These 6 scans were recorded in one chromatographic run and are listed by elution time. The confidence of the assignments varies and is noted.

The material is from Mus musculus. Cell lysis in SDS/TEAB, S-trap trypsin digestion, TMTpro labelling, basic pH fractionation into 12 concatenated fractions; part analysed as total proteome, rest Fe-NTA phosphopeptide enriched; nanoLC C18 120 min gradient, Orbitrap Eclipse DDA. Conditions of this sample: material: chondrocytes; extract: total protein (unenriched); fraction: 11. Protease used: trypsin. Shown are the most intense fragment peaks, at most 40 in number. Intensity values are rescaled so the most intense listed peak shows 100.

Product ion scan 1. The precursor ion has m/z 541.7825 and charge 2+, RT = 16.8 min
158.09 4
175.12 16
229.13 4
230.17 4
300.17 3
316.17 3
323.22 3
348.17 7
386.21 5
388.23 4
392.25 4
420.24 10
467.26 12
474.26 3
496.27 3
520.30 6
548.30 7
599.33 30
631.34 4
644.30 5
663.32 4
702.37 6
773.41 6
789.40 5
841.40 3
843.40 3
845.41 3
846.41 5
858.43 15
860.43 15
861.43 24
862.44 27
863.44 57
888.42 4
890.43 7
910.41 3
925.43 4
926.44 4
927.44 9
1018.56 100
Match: [TMTpro]-DQM[Oxidation]AAAR
P(correct): 99%
Explained peaks: 599.33 is y6-CH4SO, 175.12 is y1, 420.24 is b1, 890.43 is b6-H2O, 548.30 is b2, 520.30 is a2, 702.37 is b4-CH4SO, 773.41 is b5-CH4SO, 388.23 is y4, 392.25 is a1, 631.34 is b3-CH4SO, 229.13 is y2-NH3, 158.09 is y1-NH3, 663.32 is y6, 300.17 is y3-NH3

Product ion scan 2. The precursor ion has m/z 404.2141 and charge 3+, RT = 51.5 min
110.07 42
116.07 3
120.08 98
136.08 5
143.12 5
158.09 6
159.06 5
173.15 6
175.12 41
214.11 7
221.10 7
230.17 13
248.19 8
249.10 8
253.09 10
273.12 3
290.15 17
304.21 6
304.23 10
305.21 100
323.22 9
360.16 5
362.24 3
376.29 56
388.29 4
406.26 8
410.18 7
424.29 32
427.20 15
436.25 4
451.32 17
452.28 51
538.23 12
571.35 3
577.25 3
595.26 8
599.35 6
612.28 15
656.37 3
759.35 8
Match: [TMTpro]-FFGQHDR
P(correct): 99%
Explained peaks: 305.21 is cleaved tag, 120.08 is Imm-F, 452.28 is b1, 110.07 is Imm-H, 175.12 is y1, 424.29 is a1, 290.15 is y2, 612.28 is y5, 427.20 is y3, 538.23 is y4-NH3, 253.09 is HD internal, 595.26 is y5-NH3, 759.35 is y6, 214.11 is y3²⁺, 410.18 is y3-NH3, 158.09 is y1-NH3, 599.35 is b2, 656.37 is b3, 273.12 is y2-NH3, 571.35 is a2

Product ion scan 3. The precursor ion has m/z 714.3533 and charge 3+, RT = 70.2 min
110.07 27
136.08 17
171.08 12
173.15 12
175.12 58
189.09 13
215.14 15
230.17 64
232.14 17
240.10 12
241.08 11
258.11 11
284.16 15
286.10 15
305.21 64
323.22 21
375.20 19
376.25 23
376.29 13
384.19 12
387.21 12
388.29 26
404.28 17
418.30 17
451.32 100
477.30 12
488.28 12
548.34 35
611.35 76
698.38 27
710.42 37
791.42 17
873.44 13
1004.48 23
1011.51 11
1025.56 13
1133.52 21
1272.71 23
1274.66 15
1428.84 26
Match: [TMTpro]-ATASSSAQEMEQQLAER
P(correct): 99%
Explained peaks: 305.21 is cleaved tag, 175.12 is y1, 548.34 is b3, 1004.48 is y8, 376.25 is b1, 1133.52 is y9, 375.20 is y3, 791.42 is b6-H2O, 873.44 is y7, 477.30 is b2, 488.28 is y4

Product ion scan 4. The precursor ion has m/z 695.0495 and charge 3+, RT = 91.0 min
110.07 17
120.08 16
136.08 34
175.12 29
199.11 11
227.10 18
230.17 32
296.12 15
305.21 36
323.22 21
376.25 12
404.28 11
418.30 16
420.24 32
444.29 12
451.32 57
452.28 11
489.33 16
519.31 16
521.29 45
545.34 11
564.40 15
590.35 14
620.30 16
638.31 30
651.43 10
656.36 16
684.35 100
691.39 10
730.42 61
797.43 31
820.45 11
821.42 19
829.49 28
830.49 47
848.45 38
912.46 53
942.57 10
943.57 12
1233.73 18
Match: [TMTpro]-DTYLDTQIVGQTGVIR
P(correct): 99%
Explained peaks: 684.35 is b3, 730.42 is y7, 912.46 is b5, 521.29 is b2, 305.21 is cleaved tag, 136.08 is Imm-Y, 420.24 is b1, 797.43 is b4, 175.12 is y1, 829.49 is y8, 656.36 is a3, 444.29 is y4, 545.34 is y5, 691.39 is y13-H2O²⁺, 942.57 is y9

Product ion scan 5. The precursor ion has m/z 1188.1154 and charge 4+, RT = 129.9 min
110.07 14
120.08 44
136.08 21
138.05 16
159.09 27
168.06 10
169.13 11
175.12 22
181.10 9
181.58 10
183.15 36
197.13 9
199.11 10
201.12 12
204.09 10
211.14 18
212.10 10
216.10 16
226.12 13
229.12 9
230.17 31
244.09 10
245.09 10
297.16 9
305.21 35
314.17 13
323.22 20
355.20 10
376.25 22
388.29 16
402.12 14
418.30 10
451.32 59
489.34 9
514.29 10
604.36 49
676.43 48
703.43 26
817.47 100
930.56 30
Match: [TMTpro]-ALDVNIFQTNLVASGANESEIYIWDLNNFATPM[Oxidation]TPGAK[TMTpro]
P(correct): 60%
Other candidates: another sequence or form, 40%
Explained peaks: 817.47 is b5, 451.32 is y1, 604.36 is b3, 676.43 is y4, 120.08 is Imm-F, 305.21 is cleaved tag, 930.56 is b6, 159.09 is Imm-W, 703.43 is b4, 376.25 is b1, 136.08 is Imm-Y, 216.10 is TN internal, 226.12 is PGA internal, 201.12 is LD-CO internal, 245.09 is PM[Oxidation] internal, 199.11 is TP internal, 244.09 is NE internal, 489.34 is b2, 229.12 is LD internal, 181.10 is TP-H2O internal

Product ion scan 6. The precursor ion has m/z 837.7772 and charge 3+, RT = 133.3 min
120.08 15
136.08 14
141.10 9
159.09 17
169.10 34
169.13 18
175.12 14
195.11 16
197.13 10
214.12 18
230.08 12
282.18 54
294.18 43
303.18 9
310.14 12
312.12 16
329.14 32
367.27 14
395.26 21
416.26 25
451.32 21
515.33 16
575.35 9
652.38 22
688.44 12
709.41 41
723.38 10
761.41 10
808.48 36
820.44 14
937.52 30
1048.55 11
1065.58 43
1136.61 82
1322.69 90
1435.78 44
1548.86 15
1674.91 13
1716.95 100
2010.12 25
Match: [Acetyl]-MVNDPPVPALLWAQEVGHVLAGR
P(correct): 99%
Explained peaks: 1716.95 is y16, 1322.69 is y12, 1136.61 is y11, 282.18 is PAL internal, 1435.78 is y13, 1065.58 is y10, 294.18 is PPV internal, 709.41 is y7, 808.48 is y8, 169.10 is PA internal, 329.14 is VND internal, 937.52 is y9, 416.26 is y4, 2010.12 is y19, 652.38 is y6, 395.26 is PALL internal, 214.12 is VN internal, 169.13 is PV-CO internal, 159.09 is Imm-W, 515.33 is y5, 195.11 is PP internal, 1548.86 is y14, 175.12 is y1, 310.14 is DPP internal, 230.08 is ND internal, 197.13 is PV internal, 575.35 is PPVPAL internal, 303.18 is y3, 141.10 is PA-CO internal